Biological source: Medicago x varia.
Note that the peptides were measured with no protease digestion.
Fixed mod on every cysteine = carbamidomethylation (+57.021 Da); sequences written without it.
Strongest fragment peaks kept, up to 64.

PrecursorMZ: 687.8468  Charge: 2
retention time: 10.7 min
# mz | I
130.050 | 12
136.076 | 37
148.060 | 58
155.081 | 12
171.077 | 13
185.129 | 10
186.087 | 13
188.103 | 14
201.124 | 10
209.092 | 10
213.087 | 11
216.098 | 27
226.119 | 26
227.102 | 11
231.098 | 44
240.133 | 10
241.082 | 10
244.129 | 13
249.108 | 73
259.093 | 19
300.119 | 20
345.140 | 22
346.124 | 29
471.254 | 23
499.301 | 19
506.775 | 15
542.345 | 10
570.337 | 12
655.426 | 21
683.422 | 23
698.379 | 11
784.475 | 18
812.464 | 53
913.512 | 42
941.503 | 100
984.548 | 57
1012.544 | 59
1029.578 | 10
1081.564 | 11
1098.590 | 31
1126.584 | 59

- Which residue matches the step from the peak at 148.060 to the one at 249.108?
  The separation is 101.048, consistent with threonine (T) at residue mass 101.048.

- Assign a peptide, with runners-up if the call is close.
  DKVRALEEANTE
Confidence in the match: very strong, 99%

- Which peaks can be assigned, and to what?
  148.060 y_1 +E
249.108 y_2 +T
244.129 b_2 +DK
499.301 b_4 +VR
570.337 b_5 +A
683.422 b_6 +L
812.464 b_7 +E
941.503 b_8 +E
471.254 b_8^2
1012.544 b_9 +A
506.775 b_9^2
1126.584 b_10 +N
130.050 y_1-H2O
231.098 y_2-H2O
345.140 y_3-H2O
346.124 y_3-NH3
226.119 b_2-H2O
227.102 b_2-NH3
542.345 a_5
655.426 a_6
913.512 a_8
984.548 a_9
1098.590 a_10
185.129 int. AL
186.087 int. AN
188.103 int. NT-CO
216.098 int. NT
241.082 int. EE-H2O
259.093 int. EE

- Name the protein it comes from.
  Keratin, type I cytoskeletal 17 (KRT17, Q04695, Homo sapiens), residues 100 to 111.

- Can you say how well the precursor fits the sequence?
  That is an error of +0.3 ppm, since the calculated m/z is 687.8466.

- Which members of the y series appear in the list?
  y1 and y2.

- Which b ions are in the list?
  b2, b4, b5, b6, b7, b8, b9 and b10.